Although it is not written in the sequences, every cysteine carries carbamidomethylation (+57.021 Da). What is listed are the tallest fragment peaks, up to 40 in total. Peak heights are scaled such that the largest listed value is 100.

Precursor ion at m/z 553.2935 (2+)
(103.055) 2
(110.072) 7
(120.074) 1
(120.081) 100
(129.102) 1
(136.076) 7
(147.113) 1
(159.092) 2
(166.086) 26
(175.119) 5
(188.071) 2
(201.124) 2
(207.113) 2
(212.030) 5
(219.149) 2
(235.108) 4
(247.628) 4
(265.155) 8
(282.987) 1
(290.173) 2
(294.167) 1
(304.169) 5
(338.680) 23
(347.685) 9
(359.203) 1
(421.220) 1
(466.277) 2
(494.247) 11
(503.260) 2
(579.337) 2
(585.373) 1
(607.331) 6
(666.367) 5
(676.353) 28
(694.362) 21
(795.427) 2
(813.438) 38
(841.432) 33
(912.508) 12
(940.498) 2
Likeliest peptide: RHAELSFVF, 0.99
Chemical formula: C52H76N14O13
Theoretical neutral mass: 1104.5716 Da
Precursor error: +0.7 ppm
Explained intensity: 90%
Source protein: Collagen alpha-2(VI) chain (COL6A2, P12110)
Location: 938-946
Species: Homo sapiens
Measured neutral mass: 1104.572 Da
Stretches of unproven order: R1-H2, A3-E4
Fragment matches: 110.07 is Imm-H, 120.08 is Imm-F, 166.09 is y1, 201.12 is LS internal, 207.11 is SF-CO internal, 235.11 is SF internal, 247.63 is b4 2+, 265.16 is y2, 294.17 is b2, 304.17 is b5 2+, 338.68 is b6-H2O 2+, 347.69 is b6 2+, 421.22 is b7 2+, 494.25 is b4, 579.34 is a5, 607.33 is b5, 666.37 is a6, 676.35 is b6-H2O, 694.36 is b6, 813.44 is a7, 841.43 is b7, 912.51 is a8, 940.50 is b8

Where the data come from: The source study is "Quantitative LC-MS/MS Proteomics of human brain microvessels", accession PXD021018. Species of origin: Homo sapiens. Experimental condition: material: brain microvessels; extract: tryptic peptides (FASP). For digestion, trypsin was used. Instrument = Q Exactive HF; fragmentation = HCD.